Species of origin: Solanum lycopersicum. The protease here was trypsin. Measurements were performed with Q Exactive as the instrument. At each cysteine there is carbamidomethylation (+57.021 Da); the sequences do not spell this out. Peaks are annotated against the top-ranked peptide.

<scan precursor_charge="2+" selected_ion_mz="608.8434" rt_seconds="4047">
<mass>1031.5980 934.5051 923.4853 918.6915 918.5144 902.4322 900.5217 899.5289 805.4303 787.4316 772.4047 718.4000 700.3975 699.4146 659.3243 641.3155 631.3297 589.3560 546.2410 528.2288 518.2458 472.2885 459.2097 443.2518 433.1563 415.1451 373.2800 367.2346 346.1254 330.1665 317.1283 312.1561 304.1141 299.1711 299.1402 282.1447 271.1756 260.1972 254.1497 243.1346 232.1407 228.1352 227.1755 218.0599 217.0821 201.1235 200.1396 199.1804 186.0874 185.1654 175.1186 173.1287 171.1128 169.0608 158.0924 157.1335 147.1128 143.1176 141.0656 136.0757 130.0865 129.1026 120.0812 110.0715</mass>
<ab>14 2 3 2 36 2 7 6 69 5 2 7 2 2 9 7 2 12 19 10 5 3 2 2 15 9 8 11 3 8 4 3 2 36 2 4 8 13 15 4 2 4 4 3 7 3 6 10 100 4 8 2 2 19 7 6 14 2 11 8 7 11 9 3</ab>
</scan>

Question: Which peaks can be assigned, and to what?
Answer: 129.1026 is y1-H2O, 130.0865 is y1-NH3, 147.1128 is y1, 158.0924 is a2, 169.0608 is b2-NH3, 173.1287 is int. LS-CO, 186.0874 is b2, 199.1804 is int. LL-CO, 200.1396 is int. NL-CO, 201.1235 is int. LS, 217.0821 is int. SE, 227.1755 is int. LL, 228.1352 is int. NL, 243.1346 is int. EI, 260.1972 is y2, 271.1756 is a3, 282.1447 is b3-NH3, 299.1711 is b3, 304.1141 is int. SES, 312.1561 is int. LSE-H2O, 330.1665 is int. LSE, 346.1254 is int. ESE, 373.2800 is y3, 433.1563 is int. SESE, 443.2518 is int. LLSE, 459.2097 is int. ESEI, 589.3560 is y5, 718.4000 is y6, 805.4303 is y7, 918.5144 is y8, 1031.5980 is y9

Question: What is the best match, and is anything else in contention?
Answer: ANLLSESEIIK
Confidence: very strong, 99%

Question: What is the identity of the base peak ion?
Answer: The signal at m/z 186.0874 is annotated b2: the first 2 residues (AN), charge 1+.

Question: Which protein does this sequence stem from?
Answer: ATP synthase 24 kDa subunit, mitochondrial (LOC101262000, A0A494G8J8), residues 96 to 106.

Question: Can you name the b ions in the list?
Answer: b2 and b3.